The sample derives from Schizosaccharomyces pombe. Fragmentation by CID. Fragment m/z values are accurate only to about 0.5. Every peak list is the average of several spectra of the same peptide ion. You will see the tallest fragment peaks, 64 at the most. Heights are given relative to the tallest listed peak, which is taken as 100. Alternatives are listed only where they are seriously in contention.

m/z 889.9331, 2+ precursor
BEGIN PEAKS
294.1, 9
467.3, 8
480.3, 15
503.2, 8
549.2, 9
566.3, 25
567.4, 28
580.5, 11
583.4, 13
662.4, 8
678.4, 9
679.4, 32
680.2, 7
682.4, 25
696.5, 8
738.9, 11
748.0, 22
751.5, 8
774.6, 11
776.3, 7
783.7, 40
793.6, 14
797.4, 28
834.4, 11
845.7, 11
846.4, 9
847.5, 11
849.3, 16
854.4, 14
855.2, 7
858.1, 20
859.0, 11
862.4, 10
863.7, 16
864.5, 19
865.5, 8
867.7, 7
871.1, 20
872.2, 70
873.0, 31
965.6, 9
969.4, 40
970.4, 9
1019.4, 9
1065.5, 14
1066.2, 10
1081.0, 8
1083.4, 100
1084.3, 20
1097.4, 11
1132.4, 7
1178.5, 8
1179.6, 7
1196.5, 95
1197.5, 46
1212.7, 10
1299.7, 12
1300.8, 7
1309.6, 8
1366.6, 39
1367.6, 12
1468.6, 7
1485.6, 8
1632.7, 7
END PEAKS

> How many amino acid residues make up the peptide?
Residue count: 17.

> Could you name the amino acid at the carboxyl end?
Lysine (K).

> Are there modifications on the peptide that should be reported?
Yes; oxidation on M16.

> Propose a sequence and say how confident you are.
VNAQGILNATDDSSVM(ox)K
Est. probability: 99%

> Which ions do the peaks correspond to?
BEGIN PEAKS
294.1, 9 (y2)
467.3, 8 (n/a)
480.3, 15 (y4)
503.2, 8 (n/a)
549.2, 9 (n/a)
566.3, 25 (b6-NH3)
567.4, 28 (y5)
580.5, 11 (n/a)
583.4, 13 (b6)
662.4, 8 (n/a)
678.4, 9 (b7-H2O)
679.4, 32 (b7-NH3)
680.2, 7 (n/a)
682.4, 25 (y6)
696.5, 8 (b7)
738.9, 11 (n/a)
748.0, 22 (y14++)
751.5, 8 (n/a)
774.6, 11 (y15-H2O++)
776.3, 7 (n/a)
783.7, 40 (y15++)
793.6, 14 (b8-NH3)
797.4, 28 (y7)
834.4, 11 (n/a)
845.7, 11 (n/a)
846.4, 9 (n/a)
847.5, 11 (n/a)
849.3, 16 (n/a)
854.4, 14 (n/a)
855.2, 7 (n/a)
858.1, 20 (n/a)
859.0, 11 (n/a)
862.4, 10 (n/a)
863.7, 16 (n/a)
864.5, 19 (b9-NH3)
865.5, 8 (b9-NH3 isotope)
867.7, 7 (n/a)
871.1, 20 (n/a)
872.2, 70 (n/a)
873.0, 31 (n/a)
965.6, 9 (b10-NH3)
969.4, 40 (y9)
970.4, 9 (y9 isotope)
1019.4, 9 (n/a)
1065.5, 14 (y10-H2O)
1066.2, 10 (n/a)
1081.0, 8 (n/a)
1083.4, 100 (y10)
1084.3, 20 (y10 isotope)
1097.4, 11 (b11)
1132.4, 7 (n/a)
1178.5, 8 (y11-H2O)
1179.6, 7 (n/a)
1196.5, 95 (y11)
1197.5, 46 (y11 isotope)
1212.7, 10 (b12)
1299.7, 12 (b13)
1300.8, 7 (b13 isotope)
1309.6, 8 (y12)
1366.6, 39 (y13)
1367.6, 12 (y13 isotope)
1468.6, 7 (b15-NH3)
1485.6, 8 (b15)
1632.7, 7 (b16)
END PEAKS